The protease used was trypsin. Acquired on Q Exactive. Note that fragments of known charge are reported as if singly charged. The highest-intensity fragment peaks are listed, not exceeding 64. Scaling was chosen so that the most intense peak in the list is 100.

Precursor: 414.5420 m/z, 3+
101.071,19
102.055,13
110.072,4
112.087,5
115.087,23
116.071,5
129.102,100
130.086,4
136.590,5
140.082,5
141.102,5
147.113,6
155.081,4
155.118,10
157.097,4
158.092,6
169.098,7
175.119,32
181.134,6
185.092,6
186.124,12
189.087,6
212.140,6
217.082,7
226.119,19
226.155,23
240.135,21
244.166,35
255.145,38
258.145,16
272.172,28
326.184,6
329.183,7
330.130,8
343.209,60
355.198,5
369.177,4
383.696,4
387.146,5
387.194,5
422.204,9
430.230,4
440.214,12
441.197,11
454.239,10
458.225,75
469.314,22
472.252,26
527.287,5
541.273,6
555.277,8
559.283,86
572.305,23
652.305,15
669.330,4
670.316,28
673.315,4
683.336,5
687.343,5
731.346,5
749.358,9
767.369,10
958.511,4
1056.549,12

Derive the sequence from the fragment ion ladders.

Neutral precursor mass: 1240.604 Da, from m/z 414.5420 at charge 3+.

y ladder from the C-terminus, baseline water + proton = 19.018:
y1 175.119: +156.101 = R
y2 272.172: +97.053 = P
y3 343.209: +71.037 = A
y4 472.252: +129.043 = E
y5 559.283: +87.031 = S
y6 687.343: +128.060 = Q
From: last y ion; to: whole peptide (MH+); difference: 554.27 = a gap, left open

b series from the N-terminal end, starting value H+ (1.007):
b2 258.145: +257.138 = a gap, perhaps E + K, or R + T
b4 458.225: +200.080 = a gap, perhaps A + E, or C + P
b5 555.277: +97.052 = P
b6 683.336: +128.059 = Q

Result: [257.138][200.080]PQSEAPR, incomplete where a mass is shown.

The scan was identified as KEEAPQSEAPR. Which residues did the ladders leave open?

257.138 = KE (calculated 257.138)
200.080 = EA (calculated 200.080)
The whole peptide comes to 1240.605 Da, against 1240.604 measured.

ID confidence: 99%
Explained peaks:
- y1, 175.119
- y2, 272.172
- y2^2, 136.590
- y3, 343.209
- y4, 472.252
- y5, 559.283
- y6, 687.343
- b2, 258.145
- b4, 458.225
- b5, 555.277
- b6, 683.336
- y1-NH3, 158.092
- y2-NH3, 255.145
- y3-NH3, 326.184
- y4-H2O, 454.239
- y5-H2O, 541.273
- y6-H2O, 669.330
- y6-NH3, 670.316
- y7-NH3, 767.369
- y7-H2O^2, 383.696
- b2-H2O, 240.135
- b3-H2O, 369.177
- b3-H2O^2, 185.092
- b4-H2O, 440.214
- b4-NH3, 441.197
- a4, 430.230
- int(AP-CO), 141.102
- int(AP), 169.098
- int(SE-CO), 189.087
- int(SE), 217.082
- int(PQ), 226.119
- int(EEA), 330.130
- imm(Q), 101.071
- imm(E), 102.055
- imm(R-NH3), 112.087